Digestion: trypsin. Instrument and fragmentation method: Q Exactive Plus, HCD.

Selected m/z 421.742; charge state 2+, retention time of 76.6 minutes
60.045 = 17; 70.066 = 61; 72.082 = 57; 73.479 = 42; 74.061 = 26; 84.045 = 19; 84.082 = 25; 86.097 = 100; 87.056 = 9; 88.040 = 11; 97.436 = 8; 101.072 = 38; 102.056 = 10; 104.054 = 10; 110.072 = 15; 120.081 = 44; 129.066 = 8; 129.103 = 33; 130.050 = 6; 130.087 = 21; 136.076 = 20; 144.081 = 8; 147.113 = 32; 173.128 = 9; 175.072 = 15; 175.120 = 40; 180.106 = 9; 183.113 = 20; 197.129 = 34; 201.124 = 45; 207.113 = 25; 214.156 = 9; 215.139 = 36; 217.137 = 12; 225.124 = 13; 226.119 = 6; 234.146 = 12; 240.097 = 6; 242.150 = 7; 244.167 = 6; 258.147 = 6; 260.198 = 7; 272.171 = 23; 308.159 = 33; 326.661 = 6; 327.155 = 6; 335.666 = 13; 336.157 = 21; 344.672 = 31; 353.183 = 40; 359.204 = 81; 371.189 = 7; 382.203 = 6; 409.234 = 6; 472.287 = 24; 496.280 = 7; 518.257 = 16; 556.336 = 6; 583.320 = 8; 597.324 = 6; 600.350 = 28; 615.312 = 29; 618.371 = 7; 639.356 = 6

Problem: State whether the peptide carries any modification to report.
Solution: No reportable modification.

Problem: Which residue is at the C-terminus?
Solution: Arginine, written R.

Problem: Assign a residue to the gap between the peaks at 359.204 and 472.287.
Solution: Taking the difference yields 113.083, in agreement with leucine or isoleucine (L/I), residue mass 113.084.

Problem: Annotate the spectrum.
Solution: 175.120 y1 +R; 359.204 y3 +PS; 472.287 y4 +I; 600.350 y5 +Q; 371.189 b3 +EIQ; 583.320 y5-17; 225.124 b2-18; 353.183 b3-18; 102.056 a1; 215.139 a2; 60.045 imm. S; 70.066 imm. P; 84.045 imm. E-18; 86.097 imm. L/I; 101.072 imm. Q

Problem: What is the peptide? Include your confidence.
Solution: EIQIPSR
Estimated confidence: 0.85

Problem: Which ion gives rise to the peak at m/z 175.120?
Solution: At m/z 175.120 the ion is y1, which denotes the last residue (R), charge 1+.

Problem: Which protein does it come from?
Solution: Intermembrane lipid transfer protein VPS13C (Vps13c, Q8BX70), residues 2073 to 2079.

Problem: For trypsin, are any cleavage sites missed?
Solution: No.